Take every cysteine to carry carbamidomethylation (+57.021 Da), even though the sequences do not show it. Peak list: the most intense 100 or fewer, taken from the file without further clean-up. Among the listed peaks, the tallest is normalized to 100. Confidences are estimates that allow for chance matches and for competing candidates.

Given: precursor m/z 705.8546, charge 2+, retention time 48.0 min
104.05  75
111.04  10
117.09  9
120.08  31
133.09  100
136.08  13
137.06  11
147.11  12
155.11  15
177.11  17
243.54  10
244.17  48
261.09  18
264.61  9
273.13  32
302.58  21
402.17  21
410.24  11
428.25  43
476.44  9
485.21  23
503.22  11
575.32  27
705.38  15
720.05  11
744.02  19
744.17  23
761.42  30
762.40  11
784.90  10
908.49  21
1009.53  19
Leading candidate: (fo)-IMETFSVFPSPK
Reliability: very likely, 90%
Modified residues: formylation on the N-terminus
Calculated monoisotopic mass: 1409.6901 Da
Matched intensity: 57%
Cleavages seen: 8 of 11
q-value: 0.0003
Precursor neutral mass: 1409.695 Da
Marked peaks: 104.05 imm. M, 244.17 y2+, 428.25 y4+, 273.13 b2+, 120.08 imm. F, 761.42 y7+, 575.32 y5+, 485.21 b4-H2O+, 402.17 b3+, 908.49 y8+, 1009.53 y9+, 261.09 internal ME, 147.11 y1+, 410.24 y4-H2O+, 503.22 b4+

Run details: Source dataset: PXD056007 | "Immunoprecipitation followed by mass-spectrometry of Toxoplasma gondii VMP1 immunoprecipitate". The sample was prepared from Toxoplasma gondii RH. Sample conditions: strain: RH TIR1; material: tachyzoites grown in human foreskin fibroblasts; genotype: parental (RHTIR1); treatment: no auxin (IAA); time: 48 h post-infection; extract: anti-HA immunoprecipitate. enzyme=trypsin. The measurements used Q Exactive HF as the mass spectrometer and HCD for fragmentation.